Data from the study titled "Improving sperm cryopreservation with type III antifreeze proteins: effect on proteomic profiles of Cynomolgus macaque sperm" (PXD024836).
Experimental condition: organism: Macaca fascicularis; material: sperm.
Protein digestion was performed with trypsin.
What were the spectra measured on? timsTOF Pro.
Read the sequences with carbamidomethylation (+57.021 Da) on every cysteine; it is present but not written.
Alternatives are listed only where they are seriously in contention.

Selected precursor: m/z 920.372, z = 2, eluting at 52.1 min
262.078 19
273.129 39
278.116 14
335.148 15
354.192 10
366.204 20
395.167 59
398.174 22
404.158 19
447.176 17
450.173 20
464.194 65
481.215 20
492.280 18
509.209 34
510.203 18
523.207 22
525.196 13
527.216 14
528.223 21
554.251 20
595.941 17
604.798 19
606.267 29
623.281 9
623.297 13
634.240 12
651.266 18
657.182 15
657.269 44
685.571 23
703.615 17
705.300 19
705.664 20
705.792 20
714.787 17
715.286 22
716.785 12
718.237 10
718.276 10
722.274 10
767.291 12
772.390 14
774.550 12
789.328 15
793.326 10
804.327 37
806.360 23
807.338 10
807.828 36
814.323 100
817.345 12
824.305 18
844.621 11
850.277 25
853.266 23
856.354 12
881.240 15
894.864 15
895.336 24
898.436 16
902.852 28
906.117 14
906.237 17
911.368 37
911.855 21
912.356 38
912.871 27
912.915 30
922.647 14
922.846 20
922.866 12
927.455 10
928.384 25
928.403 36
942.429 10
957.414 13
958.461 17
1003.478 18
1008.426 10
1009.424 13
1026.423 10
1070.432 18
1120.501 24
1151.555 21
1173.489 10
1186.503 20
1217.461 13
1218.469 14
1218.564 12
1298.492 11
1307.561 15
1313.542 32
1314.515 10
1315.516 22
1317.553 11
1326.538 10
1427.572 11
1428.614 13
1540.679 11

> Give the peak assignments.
{"y2": 335.148, "b3-H2O": 395.167, "b4-H2O": 509.209, "b4-NH3": 510.203, "y4": 523.207, "b4": 527.216, "b5-H2O": 606.267, "y5-NH3": 634.240, "y5": 651.266, "y10(2+)": 657.269, "y11-H2O(2+)": 705.300, "y11-NH3(2+)": 705.792, "b6-NH3": 767.291, "y12(2+)": 807.338, "y6": 814.323, "b7-H2O": 895.336, "p-H2O(2+)": 911.368, "p-NH3(2+)": 911.855, "p-NH3(2+) iso1": 912.356, "b8-H2O": 1008.426, "b8-NH3": 1009.424, "b8": 1026.423, "y10": 1313.542, "b10": 1317.553, "y11": 1427.572}

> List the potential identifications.
EPWNPCELYQGMCR (firm)

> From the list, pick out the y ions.
y2, y4, y5, y6, y10, y11 and y12.

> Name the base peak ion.
The m/z 814.323 peak is y6, meaning the last 6 residues (YQGMCR), charge 1+.

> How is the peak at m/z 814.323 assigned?
m/z 814.323 represents y6, namely the last 6 residues (YQGMCR), charge 1+.

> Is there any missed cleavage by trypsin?
Zero missed sites.